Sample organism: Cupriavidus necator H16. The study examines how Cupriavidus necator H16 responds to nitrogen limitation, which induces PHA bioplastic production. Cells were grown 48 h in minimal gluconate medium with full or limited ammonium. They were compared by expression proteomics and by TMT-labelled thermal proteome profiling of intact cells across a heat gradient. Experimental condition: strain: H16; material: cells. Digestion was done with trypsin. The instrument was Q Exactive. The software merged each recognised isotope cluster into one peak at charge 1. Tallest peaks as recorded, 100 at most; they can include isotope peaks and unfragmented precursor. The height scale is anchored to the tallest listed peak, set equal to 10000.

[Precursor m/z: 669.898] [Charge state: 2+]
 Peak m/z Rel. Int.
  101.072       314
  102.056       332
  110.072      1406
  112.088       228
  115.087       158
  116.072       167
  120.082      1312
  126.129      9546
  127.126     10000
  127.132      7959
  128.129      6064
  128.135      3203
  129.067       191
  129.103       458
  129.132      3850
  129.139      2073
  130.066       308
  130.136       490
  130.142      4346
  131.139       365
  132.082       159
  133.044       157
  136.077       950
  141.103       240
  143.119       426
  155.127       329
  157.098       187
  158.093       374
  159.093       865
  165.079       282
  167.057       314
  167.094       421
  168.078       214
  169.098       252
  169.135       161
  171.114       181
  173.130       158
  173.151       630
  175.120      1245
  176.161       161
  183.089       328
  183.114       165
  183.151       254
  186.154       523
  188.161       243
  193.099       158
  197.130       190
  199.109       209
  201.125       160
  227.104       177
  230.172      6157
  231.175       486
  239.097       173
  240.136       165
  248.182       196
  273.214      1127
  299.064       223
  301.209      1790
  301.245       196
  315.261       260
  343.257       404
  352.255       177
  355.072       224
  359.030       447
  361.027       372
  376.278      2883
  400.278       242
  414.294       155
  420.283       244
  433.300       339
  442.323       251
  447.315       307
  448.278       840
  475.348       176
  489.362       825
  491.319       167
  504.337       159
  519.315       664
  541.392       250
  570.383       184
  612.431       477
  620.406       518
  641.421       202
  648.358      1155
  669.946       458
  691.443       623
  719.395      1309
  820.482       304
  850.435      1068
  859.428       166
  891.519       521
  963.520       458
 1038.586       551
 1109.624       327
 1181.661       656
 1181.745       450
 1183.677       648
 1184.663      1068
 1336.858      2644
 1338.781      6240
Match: (tmt)-AFAEAMLK(tmt) (99%)
Formula: C56[13C]8H105N11[15N]2O15S
Monoisotopic mass: 1337.7783 Da
Source protein: Periplasmic serine protease (ClpP class) (H16_A2575, Q0K8L3)
Order taken from the database: none
Peak labels: [(102.056, "E immonium"), (120.082, "F immonium"), (126.129, "tag reporter"), (127.126, "tag reporter"), (127.132, "tag reporter"), (128.129, "tag reporter"), (128.135, "tag reporter"), (129.132, "tag reporter"), (129.139, "tag reporter"), (130.136, "tag reporter"), (130.142, "tag reporter"), (131.139, "tag reporter"), (230.172, "tag ion"), (231.175, "tag ion+i"), (273.214, "a1"), (301.209, "b1"), (376.278, "y1"), (420.283, "a2"), (448.278, "b2"), (489.362, "y2"), (491.319, "a3"), (519.315, "b3"), (620.406, "y3"), (648.358, "b4"), (691.443, "y4"), (719.395, "b5"), (820.482, "y5"), (850.435, "b6"), (891.519, "y6"), (963.520, "b7"), (1038.586, "y7")]